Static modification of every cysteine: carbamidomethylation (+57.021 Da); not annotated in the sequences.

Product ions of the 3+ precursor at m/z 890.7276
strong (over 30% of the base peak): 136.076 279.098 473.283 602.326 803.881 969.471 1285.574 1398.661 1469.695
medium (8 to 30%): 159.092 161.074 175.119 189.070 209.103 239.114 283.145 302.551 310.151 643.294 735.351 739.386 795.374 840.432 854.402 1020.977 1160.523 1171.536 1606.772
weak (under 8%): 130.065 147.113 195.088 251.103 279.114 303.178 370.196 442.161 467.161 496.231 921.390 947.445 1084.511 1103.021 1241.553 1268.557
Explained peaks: 136.076 is immonium Y, 159.092 is immonium W, 161.074 is a2, 175.119 is y1, 189.070 is b2, 209.103 is int HA, 239.114 is int TH, 251.103 is int YD-CO, 279.098 is int YD, 303.178 is y2, 310.151 is int THA, 370.196 is y6^2, 442.161 is int YDY, 467.161 is b4, 473.283 is y4, 496.231 is int WTHA, 602.326 is y5, 643.294 is y11^2, 735.351 is y13^2, 739.386 is y6, 795.374 is y14-NH3^2, 803.881 is y14^2, 840.432 is y7, 854.402 is y15^2, 947.445 is y16^2, 969.471 is y8, 1020.977 is y17^2, 1084.511 is y9, 1171.536 is y10, 1241.553 is y20^2, 1268.557 is y11-NH3, 1285.574 is y11, 1398.661 is y12, 1469.695 is y13, 1606.772 is y14
Assignment: GMYDYFWTHALNSDETHEGIQR (99%)
Modifications: none
Molecular formula: C118H164N32O38S
Share of listed intensity explained: 91%
Bond coverage: 18 of 21
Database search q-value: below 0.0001

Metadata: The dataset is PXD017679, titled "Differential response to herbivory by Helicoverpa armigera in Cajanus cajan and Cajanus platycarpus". Sample from Cajanus cajan. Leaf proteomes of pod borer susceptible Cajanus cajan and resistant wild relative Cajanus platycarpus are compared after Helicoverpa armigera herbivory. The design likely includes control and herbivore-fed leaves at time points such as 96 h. The sample: material: leaf. Cleavage enzyme: trypsin. Spectra from Q Exactive HF.